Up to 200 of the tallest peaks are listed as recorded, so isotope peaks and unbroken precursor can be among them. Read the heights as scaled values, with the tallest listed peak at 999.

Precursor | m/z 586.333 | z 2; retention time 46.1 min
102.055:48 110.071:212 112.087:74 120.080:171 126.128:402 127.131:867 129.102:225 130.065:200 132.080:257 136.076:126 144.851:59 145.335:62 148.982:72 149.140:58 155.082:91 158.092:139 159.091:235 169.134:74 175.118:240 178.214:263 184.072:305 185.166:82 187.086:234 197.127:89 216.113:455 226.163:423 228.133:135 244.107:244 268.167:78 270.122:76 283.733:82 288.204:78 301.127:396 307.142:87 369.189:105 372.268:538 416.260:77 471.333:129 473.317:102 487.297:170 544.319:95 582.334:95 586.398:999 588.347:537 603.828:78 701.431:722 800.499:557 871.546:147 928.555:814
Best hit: GWGAVLTAAGLR
Confidence in the match: very strong
Molecular formula: C53H86N16O14; Bond coverage: 9 of 11; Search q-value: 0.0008; From protein: Methyltransferase (KCV87_15940, A0AA45R736); Species: Actinosynnema pretiosum
Ions assigned: 112.087 = Imm-R-NH3; 158.092 = y1-NH3; 159.091 = Imm-W; 175.118 = y1; 216.113 = a2; 228.133 = int. GAV; 244.107 = b2; 288.204 = y2; 301.127 = b3; 416.260 = y4; 487.297 = y5; 588.347 = y6; 701.431 = y7; 800.499 = y8; 871.546 = y9; 928.555 = y10

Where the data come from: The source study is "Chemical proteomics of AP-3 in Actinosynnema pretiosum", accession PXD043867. Material from Actinosynnema pretiosum was analysed. Sample details: strain: ATCC 31280; material: mycelium cell lysate; genotype: wild type; extract: photoaffinity probe pull-down, streptavidin enrichment; tmt mix: dead-YNE control probe (126) and QG-YNE AP-3 probe (127). Digestion: trypsin. Mass spectrometer: Orbitrap Fusion Lumos. Fragmentation method: HCD.